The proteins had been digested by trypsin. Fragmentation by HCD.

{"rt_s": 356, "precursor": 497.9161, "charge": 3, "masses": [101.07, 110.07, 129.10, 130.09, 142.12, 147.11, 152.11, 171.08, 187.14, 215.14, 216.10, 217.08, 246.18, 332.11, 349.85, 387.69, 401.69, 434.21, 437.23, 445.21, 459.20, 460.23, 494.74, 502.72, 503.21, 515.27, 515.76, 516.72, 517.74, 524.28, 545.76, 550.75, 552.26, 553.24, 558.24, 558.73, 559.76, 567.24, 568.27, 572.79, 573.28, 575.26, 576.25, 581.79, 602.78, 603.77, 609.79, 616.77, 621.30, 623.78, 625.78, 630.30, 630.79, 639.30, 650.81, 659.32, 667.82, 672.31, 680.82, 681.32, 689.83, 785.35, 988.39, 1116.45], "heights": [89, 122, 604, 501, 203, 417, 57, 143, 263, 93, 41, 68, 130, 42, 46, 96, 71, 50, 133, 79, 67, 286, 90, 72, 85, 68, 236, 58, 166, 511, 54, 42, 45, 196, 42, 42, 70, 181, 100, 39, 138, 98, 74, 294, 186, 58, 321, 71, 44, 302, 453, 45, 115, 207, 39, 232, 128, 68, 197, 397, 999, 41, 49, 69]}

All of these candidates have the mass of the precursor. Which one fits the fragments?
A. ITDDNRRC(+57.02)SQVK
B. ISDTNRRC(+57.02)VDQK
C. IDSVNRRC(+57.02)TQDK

Answer: A, ITDDNRRC(+57.02)SQVK.

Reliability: 0.99
Interpreted peaks: imm Q = 101.07 | y1-H2O+ = 129.10 | y1-NH3+ = 130.09 | y1+ = 147.11 | a2+ = 187.14 | b2+ = 215.14 | int. SQ = 216.10 | int. TD = 217.08 | y2+ = 246.18 | int. TDD = 332.11 | y8-H2O++ = 515.27 | y8-NH3++ = 515.76 | y8++ = 524.28 | b9-H2O++ = 550.75 | b9++ = 559.76 | y9-H2O++ = 572.79 | y9-NH3++ = 573.28 | y9++ = 581.79 | y5+ = 621.30 | b10++ = 623.78 | y10-H2O++ = 630.30 | y10-NH3++ = 630.79 | y10++ = 639.30 | y11-H2O++ = 680.82 | y11-NH3++ = 681.32 | y11++ = 689.83